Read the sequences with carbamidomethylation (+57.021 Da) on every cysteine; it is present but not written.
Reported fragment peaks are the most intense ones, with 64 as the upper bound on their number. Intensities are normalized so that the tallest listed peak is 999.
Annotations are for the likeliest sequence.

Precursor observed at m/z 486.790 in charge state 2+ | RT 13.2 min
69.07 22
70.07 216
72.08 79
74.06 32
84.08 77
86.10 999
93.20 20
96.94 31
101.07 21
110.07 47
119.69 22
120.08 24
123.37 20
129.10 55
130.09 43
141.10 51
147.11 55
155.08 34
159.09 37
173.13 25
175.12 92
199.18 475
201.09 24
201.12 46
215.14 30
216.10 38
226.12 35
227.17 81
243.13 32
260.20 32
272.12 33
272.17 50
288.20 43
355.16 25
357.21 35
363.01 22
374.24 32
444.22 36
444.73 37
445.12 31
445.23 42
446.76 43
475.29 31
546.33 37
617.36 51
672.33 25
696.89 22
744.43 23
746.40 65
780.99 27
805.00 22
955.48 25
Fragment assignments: y1 +K = 147.11 | y2 +L = 260.20 | y3 +N = 374.24 | y4 +T = 475.29 | y5 +A = 546.33 | y6 +A = 617.36 | y7 +E = 746.40 | b2 +LI = 227.17 | y1-H2O = 129.10 | y1-NH3 = 130.09 | y3-NH3 = 357.21 | a2 = 199.18 | int(EA) = 201.09 | int(IE-CO) = 215.14 | int(TN) = 216.10 | int(IE) = 243.13 | int(EAA) = 272.12 | imm(T) = 74.06 | imm(K-NH3) = 84.08 | imm(L/I) = 86.10
Shortlist:
1) LIEAATNLK [99%]
Modifications: none; Molecular formula: C43H77N11O14; Theoretical neutral mass: 971.5651 Da; Bond coverage: 7 of 8; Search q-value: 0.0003; Neutral mass: 971.565 Da

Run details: Protein digestion was performed with trypsin. Instrument = Q Exactive; fragmentation = HCD.